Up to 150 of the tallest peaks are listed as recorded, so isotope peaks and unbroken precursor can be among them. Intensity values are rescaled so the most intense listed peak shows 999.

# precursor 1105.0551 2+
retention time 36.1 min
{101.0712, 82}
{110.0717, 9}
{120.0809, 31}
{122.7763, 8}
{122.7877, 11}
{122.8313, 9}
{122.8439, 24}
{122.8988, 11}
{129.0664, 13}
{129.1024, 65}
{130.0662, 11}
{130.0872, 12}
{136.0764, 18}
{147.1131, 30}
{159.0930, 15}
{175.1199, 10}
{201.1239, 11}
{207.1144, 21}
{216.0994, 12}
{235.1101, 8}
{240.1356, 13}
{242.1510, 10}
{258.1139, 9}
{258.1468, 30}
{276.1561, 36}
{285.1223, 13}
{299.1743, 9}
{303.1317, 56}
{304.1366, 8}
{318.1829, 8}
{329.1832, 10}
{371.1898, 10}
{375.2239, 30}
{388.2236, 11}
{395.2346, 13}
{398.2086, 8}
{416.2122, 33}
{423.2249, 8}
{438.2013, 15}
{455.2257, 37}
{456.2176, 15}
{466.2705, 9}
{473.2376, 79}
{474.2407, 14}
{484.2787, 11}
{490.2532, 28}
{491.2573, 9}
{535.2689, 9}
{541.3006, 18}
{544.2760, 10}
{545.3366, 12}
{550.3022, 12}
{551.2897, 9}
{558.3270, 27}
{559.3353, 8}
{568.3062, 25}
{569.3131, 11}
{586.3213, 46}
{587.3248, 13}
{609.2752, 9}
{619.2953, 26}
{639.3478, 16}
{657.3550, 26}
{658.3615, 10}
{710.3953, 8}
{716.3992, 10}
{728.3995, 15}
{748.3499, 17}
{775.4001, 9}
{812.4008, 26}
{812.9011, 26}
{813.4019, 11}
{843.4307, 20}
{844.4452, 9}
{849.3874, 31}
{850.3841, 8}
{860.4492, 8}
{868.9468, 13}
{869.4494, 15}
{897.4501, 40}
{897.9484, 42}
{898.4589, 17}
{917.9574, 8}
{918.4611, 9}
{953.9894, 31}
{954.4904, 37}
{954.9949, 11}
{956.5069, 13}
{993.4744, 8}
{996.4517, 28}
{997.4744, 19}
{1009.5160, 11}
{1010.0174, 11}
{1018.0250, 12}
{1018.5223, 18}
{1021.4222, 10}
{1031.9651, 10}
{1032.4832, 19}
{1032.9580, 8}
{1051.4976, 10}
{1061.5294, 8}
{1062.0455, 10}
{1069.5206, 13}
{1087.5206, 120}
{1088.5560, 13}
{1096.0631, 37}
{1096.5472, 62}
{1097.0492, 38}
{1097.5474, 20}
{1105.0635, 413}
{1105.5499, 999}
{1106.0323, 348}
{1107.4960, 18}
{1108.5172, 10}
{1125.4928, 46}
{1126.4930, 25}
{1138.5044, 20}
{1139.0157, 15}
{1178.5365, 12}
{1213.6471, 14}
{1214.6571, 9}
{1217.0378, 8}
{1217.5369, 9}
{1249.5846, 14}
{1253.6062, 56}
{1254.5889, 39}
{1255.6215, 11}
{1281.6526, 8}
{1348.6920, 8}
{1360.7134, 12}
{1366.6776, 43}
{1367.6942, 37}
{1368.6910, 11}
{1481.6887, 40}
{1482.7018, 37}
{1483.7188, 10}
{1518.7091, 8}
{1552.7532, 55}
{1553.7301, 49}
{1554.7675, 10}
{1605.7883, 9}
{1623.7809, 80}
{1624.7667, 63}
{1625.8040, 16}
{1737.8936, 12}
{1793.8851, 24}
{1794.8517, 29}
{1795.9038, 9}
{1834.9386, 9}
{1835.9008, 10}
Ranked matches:
* SSQLGIAADIKEFTEEDVEK (confident, 99%)
Chemical formula: C95H153N23O37
Precursor mass error: +7.2 ppm
Matched intensity: 41%
Backbone bonds with an ion: 19 of 19
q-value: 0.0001
From protein: Glutamate synthase large subunit archaeal subunit 3 (MMP0082, Q6M136)
Location: 197-216
Residues whose order the peaks leave open: none
Peak assignments: y(1) (147.11); y(2) (276.16); y(3) (375.22); y(4) (490.25); y(5) (619.30); y(6) (748.35); y(7) (849.39); y(8) (996.45); y(9) (1125.49); y(10) (1253.61); y(11) (1366.68); y(12) (1481.69); y(13) (1552.75); y(14) (1623.78); y(14)^2+ (812.40); y(15)^2+ (868.95); y(16) (1793.89); y(16)^2+ (897.45); y(17)^2+ (953.99); y(18)^2+ (1018.03); y(19)^2+ (1061.53); b(3) (303.13); b(4) (416.21); b(5) (473.24); b(6) (586.32); b(7) (657.36); b(8) (728.40); b(9) (843.43); b(10) (956.51); b(12) (1213.65); b(13) (1360.71); b(17)^2+ (917.96); y(1)-H2O (129.10); y(1)-NH3 (130.09); y(2)-H2O (258.15); y(9)-H2O (1107.50); y(14)-H2O (1605.79); y(18)-NH3^2+ (1009.52); b(3)-H2O (285.12); b(4)-H2O (398.21); b(5)-H2O (455.23); b(5)-NH3 (456.22); b(6)-H2O (568.31); b(7)-H2O (639.35); b(8)-H2O (710.40); a(4) (388.22); a(6) (558.33); p-H2O^2+ (1096.06); p-NH3^2+ (1096.55); internal SQ (216.10); internal QL (242.15); internal QLG (299.17); internal SQL (329.18); imm. Q (101.07); imm. F (120.08); b(3) iso1 (304.14); b(5) iso1 (474.24); y(4) iso1 (491.26); a(6) iso1 (559.34); b(6)-H2O iso1 (569.31); b(6) iso1 (587.32); b(7) iso1 (658.36); y(14)^2+ iso1 (812.90); y(14)^2+ iso2 (813.40); y(7) iso1 (850.38); y(15)^2+ iso1 (869.45); y(16)^2+ iso1 (897.95); b(17)^2+ iso1 (918.46); y(17)^2+ iso1 (954.49); y(17)^2+ iso2 (954.99); y(18)-NH3^2+ iso1 (1010.02); y(18)^2+ iso1 (1018.52); p-NH3^2+ iso1 (1097.05); p-NH3^2+ iso2 (1097.55); y(9) iso1 (1126.49); b(12) iso1 (1214.66); y(12) iso1 (1482.70)

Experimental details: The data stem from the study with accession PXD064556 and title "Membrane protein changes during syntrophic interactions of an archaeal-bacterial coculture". The study's record names Nitratidesulfovibrio vulgaris str. Hildenborough and Methanococcus maripaludis S2. Experimental condition: treatment: monoculture; material: whole cells; medium: CCMA medium, anaerobic, 37 °C; time: stationary phase. The proteins were cleaved with trypsin. Acquired on Orbitrap Exploris 480 with HCD.